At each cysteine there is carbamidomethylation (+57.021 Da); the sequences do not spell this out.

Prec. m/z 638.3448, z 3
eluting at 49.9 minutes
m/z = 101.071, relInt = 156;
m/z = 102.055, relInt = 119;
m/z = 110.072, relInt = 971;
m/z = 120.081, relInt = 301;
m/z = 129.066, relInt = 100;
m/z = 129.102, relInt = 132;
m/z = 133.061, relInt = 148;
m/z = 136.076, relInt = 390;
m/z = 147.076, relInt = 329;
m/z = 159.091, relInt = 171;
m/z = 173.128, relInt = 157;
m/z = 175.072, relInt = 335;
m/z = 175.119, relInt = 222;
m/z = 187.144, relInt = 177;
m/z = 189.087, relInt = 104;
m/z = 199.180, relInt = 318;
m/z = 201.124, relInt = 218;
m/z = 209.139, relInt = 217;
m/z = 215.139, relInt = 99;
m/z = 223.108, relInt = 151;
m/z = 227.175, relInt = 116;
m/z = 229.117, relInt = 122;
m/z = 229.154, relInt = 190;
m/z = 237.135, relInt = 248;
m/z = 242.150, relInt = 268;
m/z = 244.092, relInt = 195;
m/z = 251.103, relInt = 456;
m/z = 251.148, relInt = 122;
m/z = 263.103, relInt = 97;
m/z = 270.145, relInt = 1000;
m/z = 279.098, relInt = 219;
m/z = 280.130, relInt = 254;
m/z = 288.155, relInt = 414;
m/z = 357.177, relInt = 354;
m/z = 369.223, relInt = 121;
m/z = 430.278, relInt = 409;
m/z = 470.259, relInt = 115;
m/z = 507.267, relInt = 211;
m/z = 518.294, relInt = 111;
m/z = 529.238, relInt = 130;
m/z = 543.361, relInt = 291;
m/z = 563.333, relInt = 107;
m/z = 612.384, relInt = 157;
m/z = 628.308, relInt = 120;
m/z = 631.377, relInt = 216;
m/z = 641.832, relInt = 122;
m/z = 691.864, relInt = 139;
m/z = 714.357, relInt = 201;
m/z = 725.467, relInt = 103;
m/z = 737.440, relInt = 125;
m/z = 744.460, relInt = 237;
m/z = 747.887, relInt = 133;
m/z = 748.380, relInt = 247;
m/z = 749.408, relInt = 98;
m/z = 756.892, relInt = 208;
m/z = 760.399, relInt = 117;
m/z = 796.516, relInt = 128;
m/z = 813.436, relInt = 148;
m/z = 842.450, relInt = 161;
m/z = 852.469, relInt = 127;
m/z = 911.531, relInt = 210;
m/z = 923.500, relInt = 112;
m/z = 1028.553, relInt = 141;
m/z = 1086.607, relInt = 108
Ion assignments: 101.071 imm Q, 110.072 imm H, 120.081 imm F, 133.061 y1, 147.076 a2, 175.072 b2, 263.103 y2-NH3, 270.145 b3-H2O, 280.130 y2, 288.155 b3, 357.177 int. LQD, 470.259 int. LLQD, 714.357 y6, 747.887 y13-H2O++, 748.380 y13-NH3++, 756.892 y13++, 813.436 y14++, 842.450 y7, 1028.553 y9
Top hit: SSLLQDIQSVKPTHVFN - 99%
Modifications: none; Molecular formula: C85H137N23O27; Calculated monoisotopic mass: 1912.0054 Da; Precursor error: +3.7 ppm; Matched intensity: 42%; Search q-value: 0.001; Protein match: Trifunctional UDP-glucose 4,6-dehydratase/UDP-4-keto-6-deoxy-D-glucose 3,5-epimerase/UDP-4-keto-L-rhamnose-reductase RHM1 (RHM1, Q9SYM5); Protein positions: 422-438; Precursor neutral mass: 1912.013 Da; Specificity: one end was not made by the enzyme

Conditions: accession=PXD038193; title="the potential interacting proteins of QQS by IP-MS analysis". The origin of the sample is Arabidopsis thaliana. Sample conditions: material: anthers; time: flower stage 12-15; genotype: QQS overexpression (35S:QQS-Flag); extract: anti-FLAG immunoprecipitation. Proteolysis: trypsin. Fragmentation was carried out by HCD, with LTQ as the instrument.